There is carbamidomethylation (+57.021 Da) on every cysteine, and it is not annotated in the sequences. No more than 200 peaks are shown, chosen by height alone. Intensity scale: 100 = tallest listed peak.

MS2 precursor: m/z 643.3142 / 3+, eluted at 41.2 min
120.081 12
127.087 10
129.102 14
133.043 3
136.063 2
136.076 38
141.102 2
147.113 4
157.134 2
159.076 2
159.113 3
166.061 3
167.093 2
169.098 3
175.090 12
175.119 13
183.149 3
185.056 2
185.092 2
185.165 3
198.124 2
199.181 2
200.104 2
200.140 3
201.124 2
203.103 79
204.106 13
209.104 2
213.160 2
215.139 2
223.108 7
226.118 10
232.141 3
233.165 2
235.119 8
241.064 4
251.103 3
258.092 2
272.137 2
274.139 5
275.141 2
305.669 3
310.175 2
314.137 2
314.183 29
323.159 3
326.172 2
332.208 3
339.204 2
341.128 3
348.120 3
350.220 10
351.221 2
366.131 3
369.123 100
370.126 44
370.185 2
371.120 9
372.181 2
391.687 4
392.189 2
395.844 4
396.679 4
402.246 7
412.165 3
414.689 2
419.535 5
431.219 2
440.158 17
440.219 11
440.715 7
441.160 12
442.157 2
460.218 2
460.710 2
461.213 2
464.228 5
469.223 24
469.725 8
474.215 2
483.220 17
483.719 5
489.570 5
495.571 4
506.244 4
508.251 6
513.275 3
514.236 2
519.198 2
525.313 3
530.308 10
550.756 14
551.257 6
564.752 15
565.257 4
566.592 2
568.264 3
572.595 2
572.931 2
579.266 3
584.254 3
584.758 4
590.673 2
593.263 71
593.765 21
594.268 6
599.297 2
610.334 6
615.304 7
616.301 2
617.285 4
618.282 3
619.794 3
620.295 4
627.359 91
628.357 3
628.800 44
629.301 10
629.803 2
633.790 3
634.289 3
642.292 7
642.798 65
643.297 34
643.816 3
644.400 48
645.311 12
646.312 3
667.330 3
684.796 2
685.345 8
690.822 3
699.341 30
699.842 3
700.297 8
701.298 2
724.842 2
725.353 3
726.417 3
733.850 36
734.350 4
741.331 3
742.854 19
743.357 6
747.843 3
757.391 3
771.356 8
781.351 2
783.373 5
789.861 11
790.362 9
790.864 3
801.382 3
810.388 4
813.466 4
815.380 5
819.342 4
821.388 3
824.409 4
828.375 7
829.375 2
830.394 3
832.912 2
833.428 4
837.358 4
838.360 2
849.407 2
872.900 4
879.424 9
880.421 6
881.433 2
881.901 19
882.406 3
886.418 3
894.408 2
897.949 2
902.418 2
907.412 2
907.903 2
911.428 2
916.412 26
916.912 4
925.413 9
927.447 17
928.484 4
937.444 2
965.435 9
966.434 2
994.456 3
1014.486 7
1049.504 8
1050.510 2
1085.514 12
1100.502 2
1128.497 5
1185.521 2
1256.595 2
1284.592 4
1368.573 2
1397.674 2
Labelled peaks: y1 +R 175.119, y2 +G 232.141, y4 +FE 508.251, y5 +H 645.311, y5 2+ 323.159, y6 2+ +H 391.687, y7 +P 879.424, y7 2+ 440.219, y8 +D 994.456, y11 +DQM 1368.573, y11 2+ 684.796, y12 2+ +L 741.331, y13 2+ +P 789.861, y14 3+ +H 572.595, b2 +LV 213.160, b3 +H 350.220, b9 1049.504, y13-NH3 2+ 781.351, b3-H2O 332.208, a2 185.165, immonium F 120.081, b3 isotope 351.221, y6 2+ isotope 392.189, y14 3+ isotope 572.931, y5 isotope 646.312, y13 2+ isotope 790.362, y13 2+ 2nd isotope 790.864, y7 isotope 880.421, b9 isotope 1050.510
First choice: LVHPLDQMDPHHFEGR [good]
PTMs: none
Elemental formula: C85H126N26O24S
Monoisotopic mass: 1926.9159 Da
Explained intensity: 9%
Bond coverage: 11 of 15
From protein: Apolipoprotein M (A0A8P4K815)
Location: 26-41
Order not fixed by the main ion series: L1-V2, D6-M8, F13-E14
Likely interfering peptide: AMASPYVEEYK, charge 2, m/z 644.30; its peaks: y1 147.113, y2 310.175, y4 568.264, y5 667.330, y6 830.394, y7 927.447, y8 1014.486, y9 1085.514

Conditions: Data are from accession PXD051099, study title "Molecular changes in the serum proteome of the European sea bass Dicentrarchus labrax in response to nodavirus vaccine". This sample is of Dicentrarchus labrax origin. Sample conditions: material: blood serum. The proteins were cleaved with trypsin. The data come from Orbitrap Exploris 480.